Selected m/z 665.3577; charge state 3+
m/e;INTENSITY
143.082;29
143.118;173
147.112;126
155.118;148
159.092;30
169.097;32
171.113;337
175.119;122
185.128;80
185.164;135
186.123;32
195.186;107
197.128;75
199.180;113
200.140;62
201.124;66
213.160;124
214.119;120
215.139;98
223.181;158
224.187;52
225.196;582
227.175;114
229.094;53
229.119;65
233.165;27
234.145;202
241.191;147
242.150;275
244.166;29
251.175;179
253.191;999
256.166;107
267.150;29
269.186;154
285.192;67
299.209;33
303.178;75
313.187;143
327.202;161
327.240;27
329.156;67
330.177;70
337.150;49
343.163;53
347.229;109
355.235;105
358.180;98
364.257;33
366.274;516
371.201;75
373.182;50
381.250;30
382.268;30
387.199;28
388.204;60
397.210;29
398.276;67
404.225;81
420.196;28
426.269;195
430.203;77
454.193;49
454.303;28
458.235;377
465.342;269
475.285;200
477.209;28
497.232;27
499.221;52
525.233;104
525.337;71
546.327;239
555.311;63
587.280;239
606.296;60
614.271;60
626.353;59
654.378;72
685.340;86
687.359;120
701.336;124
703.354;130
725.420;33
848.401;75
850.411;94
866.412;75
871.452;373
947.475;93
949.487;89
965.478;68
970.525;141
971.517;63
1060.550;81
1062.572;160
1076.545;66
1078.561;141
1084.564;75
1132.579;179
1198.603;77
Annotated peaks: 143.118 = a2 | 147.112 = y1 | 171.113 = b2 | 201.124 = y4-17(2+) | 214.119 = internal AAA | 234.145 = y2 | 242.150 = b3 | 256.166 = internal AAL | 285.192 = a4 | 313.187 = b4 | 327.202 = internal AAAL | 347.229 = y3 | 355.235 = internal AALV | 398.276 = a5 | 426.269 = b5 | 475.285 = y5 | 525.337 = b6 | 546.327 = y6 | 654.378 = b7 | 725.420 = b8 | 871.452 = y9 | 970.525 = y10 | 1084.564 = y11 | 1198.603 = y12
Peptide matches: {"VAAALVEAANNVD(-h2o)DLAGALSK": "45%", "VAAALVEAANNVDD(-h2o)LAGALSK": "45%"}
Localization is not certain.

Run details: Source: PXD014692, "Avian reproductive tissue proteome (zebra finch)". Sample: Taeniopygia guttata. Enzyme used for proteolysis: trypsin. Recorded with HCD fragmentation (instrument: Q Exactive).